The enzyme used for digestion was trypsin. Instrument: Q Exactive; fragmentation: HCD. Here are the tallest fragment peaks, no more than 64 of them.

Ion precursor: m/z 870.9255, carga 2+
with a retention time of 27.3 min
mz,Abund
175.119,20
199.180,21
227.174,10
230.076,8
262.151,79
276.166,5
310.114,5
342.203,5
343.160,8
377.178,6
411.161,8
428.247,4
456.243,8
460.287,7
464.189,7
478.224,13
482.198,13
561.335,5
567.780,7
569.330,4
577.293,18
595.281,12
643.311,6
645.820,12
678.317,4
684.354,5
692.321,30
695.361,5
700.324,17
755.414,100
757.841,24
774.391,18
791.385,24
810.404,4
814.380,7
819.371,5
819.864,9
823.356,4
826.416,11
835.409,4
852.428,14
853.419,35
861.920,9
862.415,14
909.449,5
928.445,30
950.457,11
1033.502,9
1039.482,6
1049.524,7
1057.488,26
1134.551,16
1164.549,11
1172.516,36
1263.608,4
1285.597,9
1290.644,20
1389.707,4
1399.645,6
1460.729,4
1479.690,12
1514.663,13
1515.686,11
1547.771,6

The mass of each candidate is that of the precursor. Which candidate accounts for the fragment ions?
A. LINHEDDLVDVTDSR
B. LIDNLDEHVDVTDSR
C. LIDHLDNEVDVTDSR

B. A count of matched b and y ions gives 16 for A, 27 for B and 19 for C.

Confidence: 0.99
Annotated peaks:
- y(2), 262.15
- y(10), 1172.52
- y(6), 692.32
- y(8), 928.45
- y(9), 1057.49
- y(7), 791.39
- y(13)++, 757.84
- a(2), 199.18
- y(1), 175.12
- y(5), 577.29
- y(12)++, 700.32
- p-NH3++, 862.42
- y(4), 478.22
- y(13), 1514.66
- b(13), 1479.69
- b(8), 950.46
- b(10), 1164.55
- b(2), 227.17
- p-H2O++, 861.92
- y(11), 1285.60
- int IDN, 343.16
- b(4), 456.24
- int DN, 230.08
- y(14)++, 814.38
- b(9), 1049.52
- y(11)++, 643.31
- y(9)-H2O, 1039.48
- y(12), 1399.65
- y(3), 377.18
- b(6), 684.35
- b(3), 342.20
- b(5), 569.33
- b(11), 1263.61
- a(4), 428.25